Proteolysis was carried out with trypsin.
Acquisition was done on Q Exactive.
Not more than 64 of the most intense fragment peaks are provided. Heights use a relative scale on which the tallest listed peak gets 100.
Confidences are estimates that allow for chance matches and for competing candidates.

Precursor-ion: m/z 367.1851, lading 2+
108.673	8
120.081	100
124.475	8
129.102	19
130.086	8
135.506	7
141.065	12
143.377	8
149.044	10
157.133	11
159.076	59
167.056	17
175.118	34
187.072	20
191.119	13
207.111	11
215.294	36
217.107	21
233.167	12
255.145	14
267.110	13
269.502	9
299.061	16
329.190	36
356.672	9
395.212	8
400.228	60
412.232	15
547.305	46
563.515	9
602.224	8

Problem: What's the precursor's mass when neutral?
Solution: 732.356 Da. Working: subtract the proton mass 1.00728 from the m/z, then multiply by 2.

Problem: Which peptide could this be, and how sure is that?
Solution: {"DAFAGPR": 0.95}

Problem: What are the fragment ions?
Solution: immonium F 120.081 | a2 159.076 | y1 175.118 | b2 187.072 | y2-NH3 255.145 | y3 329.190 | y4 400.228 | y5 547.305

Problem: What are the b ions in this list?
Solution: b2.

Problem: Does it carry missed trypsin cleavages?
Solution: It has none.